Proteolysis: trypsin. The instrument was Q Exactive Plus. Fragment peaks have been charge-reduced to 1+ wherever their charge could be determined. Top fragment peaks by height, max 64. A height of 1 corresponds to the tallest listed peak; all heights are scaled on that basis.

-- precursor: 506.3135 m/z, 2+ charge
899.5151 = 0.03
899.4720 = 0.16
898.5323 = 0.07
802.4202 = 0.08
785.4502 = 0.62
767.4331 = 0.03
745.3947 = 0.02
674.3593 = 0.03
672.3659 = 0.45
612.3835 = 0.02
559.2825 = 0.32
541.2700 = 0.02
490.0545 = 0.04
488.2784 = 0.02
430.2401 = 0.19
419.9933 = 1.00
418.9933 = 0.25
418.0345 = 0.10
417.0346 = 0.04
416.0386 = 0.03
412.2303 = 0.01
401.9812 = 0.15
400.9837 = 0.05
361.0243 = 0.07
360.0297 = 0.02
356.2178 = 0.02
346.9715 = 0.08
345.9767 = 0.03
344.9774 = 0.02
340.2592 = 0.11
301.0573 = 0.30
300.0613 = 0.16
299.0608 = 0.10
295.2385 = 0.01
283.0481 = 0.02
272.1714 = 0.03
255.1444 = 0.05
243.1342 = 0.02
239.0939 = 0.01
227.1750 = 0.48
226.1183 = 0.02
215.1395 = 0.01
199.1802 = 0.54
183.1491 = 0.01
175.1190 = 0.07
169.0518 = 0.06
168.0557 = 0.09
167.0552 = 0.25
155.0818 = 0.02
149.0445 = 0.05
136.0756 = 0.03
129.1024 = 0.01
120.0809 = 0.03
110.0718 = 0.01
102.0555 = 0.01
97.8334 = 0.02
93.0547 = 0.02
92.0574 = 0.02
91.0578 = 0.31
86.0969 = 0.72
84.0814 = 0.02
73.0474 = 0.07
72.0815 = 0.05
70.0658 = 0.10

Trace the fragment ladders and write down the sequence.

Precursor m/z 506.3135 at 2+ works out to 1010.612 Da neutral mass.

y ladder, starting at 19.018 for water plus a proton, read from the C-terminus:
y1 175.1190: +156.1012 = R
y2 272.1714: +97.0524 = P
y4 430.2401: +158.0687 = a gap (could be A + S, or G + T, in either order)
y5 559.2825: +129.0424 = E
y6 672.3659: +113.0834 = L/I
y7 785.4502: +113.0843 = L/I
y8 898.5323: +113.0821 = L/I
Gap between the last y ion and the whole peptide (MH+): 113.09 = L/I

b ions in order from the N-terminus, measured from a proton (1.007):
b2 227.1750: +226.1677 = a mass that would fit L/I + L/I
b3 340.2592: +113.0842 = L/I

From these steps alone: LLLLE(158.0687 Da)PR. Any L could be I.

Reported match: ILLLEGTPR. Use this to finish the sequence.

- GT: calculated 158.069, observed 158.0687
Calculated mass 1010.612 Da; observed 1010.612 Da.

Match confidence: 99%
Fragment ions: 175.1190 y1 | 272.1714 y2 | 430.2401 y4 | 559.2825 y5 | 672.3659 y6 | 785.4502 y7 | 898.5323 y8 | 227.1750 b2 | 340.2592 b3 | 255.1444 y2-NH3 | 412.2303 y4-H2O | 541.2700 y5-H2O | 767.4331 y7-H2O | 199.1802 a2 | 215.1395 internal-LE-CO | 243.1342 internal-LE | 356.2178 internal-LLE | 70.0658 Imm-P | 86.0969 Imm-L/I | 102.0555 Imm-E